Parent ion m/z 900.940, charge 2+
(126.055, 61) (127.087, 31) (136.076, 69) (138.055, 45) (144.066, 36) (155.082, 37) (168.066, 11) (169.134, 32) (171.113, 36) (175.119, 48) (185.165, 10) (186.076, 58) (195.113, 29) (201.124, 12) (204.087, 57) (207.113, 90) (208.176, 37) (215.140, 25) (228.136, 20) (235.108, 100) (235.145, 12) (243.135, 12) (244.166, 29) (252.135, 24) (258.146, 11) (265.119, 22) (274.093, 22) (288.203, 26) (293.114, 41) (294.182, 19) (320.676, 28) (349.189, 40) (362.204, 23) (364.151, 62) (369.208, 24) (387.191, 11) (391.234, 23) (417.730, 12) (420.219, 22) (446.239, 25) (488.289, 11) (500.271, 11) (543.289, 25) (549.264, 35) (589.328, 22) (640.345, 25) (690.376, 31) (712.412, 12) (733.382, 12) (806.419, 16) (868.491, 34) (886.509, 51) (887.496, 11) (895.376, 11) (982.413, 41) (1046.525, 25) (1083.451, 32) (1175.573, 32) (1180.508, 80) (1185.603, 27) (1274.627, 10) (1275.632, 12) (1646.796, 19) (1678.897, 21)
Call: AYEYVEC[Carbamidomethyl]PVTGAVAGSK
P(correct): 99%
Modified residues: carbamidomethylation on C7
Formula: C79H121N19O27S
Share of listed intensity explained: 31%
Cleavages seen: 9 of 16
Protein match: Holocytochrome c-type synthase (HCCS, A0ABI7VW96)
Position in protein: 64-80
Taxon: Felis catus
Observed mass: 1799.865 Da
Stretches of unproven order: A1-Y2, P8-V9, G11-V13, A14-K17
Fragment matches: y4 (362.204), y7 (589.328), y8 (690.376), y10 (886.509), y11 (1046.525), y12 (1175.573), y13 (1274.627), b2 (235.108), b3 (364.151), y10-H2O (868.491), a2 (207.113), GAV internal (228.136), VTG internal (258.146), Imm-Y (136.076), y13 M+1 (1275.632)

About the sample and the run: This one is from Felis catus. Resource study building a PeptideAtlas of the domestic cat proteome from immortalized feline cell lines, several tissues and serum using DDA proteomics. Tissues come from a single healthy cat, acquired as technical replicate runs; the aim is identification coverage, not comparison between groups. Sample conditions: material: brain tissue; health: healthy. Cleavage enzyme: trypsin. Fragmentation: HCD; instrument: Q Exactive HF.